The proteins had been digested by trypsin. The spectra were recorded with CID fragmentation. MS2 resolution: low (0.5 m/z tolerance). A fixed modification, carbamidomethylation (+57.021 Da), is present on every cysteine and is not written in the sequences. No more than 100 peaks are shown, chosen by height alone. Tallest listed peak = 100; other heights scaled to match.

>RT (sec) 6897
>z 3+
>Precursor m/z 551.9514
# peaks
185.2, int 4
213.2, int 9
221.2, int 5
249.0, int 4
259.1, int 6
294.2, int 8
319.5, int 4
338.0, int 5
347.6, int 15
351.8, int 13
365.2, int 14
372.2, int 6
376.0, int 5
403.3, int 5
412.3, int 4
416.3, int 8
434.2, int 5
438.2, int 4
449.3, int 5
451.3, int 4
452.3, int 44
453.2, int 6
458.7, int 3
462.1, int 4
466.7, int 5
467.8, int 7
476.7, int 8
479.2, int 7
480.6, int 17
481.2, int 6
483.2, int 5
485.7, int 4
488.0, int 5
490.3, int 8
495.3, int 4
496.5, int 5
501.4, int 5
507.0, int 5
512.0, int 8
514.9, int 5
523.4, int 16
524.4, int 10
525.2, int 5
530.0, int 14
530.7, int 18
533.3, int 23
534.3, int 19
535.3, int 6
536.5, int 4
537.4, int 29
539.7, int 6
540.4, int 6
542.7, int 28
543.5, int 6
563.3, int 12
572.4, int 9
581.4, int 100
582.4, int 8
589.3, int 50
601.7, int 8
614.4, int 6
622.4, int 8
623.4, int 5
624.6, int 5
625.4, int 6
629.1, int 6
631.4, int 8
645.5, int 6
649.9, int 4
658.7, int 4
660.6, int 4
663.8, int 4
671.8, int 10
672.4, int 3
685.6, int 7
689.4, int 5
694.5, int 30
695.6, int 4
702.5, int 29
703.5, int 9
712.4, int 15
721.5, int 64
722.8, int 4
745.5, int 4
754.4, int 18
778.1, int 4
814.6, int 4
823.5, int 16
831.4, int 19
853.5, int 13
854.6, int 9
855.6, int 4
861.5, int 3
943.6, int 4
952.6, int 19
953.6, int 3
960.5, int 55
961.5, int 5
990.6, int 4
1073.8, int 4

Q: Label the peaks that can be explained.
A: a2 (185.2); b2 (213.2); y2 (294.2); y3 (365.2); y7^2 (412.3); b7^2 (416.3); y4 (452.3); y4 M+1 (453.2); b4 (490.3); y9^2 (533.3); b9^2 (537.4); y5-H2O (563.3); b5-NH3 (572.4); y5 (581.4); y5 M+1 (582.4); b5 (589.3); y6 (694.5); y6 M+1 (695.6); b6 (702.5); b6 M+1 (703.5); y12-H2O^2 (712.4); y12^2 (721.5); b13^2 (754.4); y13^2 (778.1); y7 (823.5); b7 (831.4); y8 (952.6); y8 M+1 (953.6); b8 (960.5); b8 M+1 (961.5); b9 (1073.8)

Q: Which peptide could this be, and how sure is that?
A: VIYNVIEEIESAM[+15.9949]K
P(correct): 99%

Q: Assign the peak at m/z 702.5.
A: It is b6 at m/z 702.5: the first 6 residues (VIYNVI), charge 1+.

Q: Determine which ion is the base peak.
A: Ion y5 is the peak at m/z 581.4: the last 5 residues (ESAMK), charge 1+.